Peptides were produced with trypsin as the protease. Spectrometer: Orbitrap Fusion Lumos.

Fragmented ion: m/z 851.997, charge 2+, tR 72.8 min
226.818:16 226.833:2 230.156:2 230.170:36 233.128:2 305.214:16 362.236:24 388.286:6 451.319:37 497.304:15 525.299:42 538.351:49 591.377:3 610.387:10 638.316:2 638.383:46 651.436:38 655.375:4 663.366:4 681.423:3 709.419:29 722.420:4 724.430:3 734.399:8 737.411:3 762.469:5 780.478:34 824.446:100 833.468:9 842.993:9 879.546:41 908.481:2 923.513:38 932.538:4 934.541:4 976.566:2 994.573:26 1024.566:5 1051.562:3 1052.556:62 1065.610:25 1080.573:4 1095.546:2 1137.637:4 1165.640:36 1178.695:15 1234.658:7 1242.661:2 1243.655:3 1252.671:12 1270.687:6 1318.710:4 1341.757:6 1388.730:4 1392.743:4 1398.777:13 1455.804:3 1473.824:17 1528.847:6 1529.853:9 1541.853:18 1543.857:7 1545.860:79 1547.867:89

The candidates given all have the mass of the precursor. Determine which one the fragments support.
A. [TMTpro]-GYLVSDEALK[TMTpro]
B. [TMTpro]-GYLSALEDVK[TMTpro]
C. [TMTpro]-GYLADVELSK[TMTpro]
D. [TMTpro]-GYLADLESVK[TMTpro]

Selected: C, [TMTpro]-GYLADVELSK[TMTpro]. The number of matched b and y ions is 8 for A, 8 for B, 18 for C and 12 for D.

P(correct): 99%
Peak assignments:
cleaved tag 305.214
b1 362.236
y1 451.319
a2 497.304
b2 525.299
y2 538.351
a3 610.387
b3 638.383
y3 651.436
a4 681.423
b4 709.419
y4-18 762.469
y4 780.478
b5 824.446
p-18^2+ 842.993
y5 879.546
b6 923.513
y6-18 976.566
y6 994.573
a7 1024.566
b7 1052.556
y7 1065.610
b8 1165.640
y8 1178.695
b9-18 1234.658
b9 1252.671
y9 1341.757
Likely interfering peptide: [TMTpro]-DSVGAVVM[Oxidation]GPYADLAEGM[Oxidation]K[TMTpro], charge 3, m/z 850.77; its peaks: y3 655.375, b4 663.366, b5 734.399, b6 833.468, b7 932.538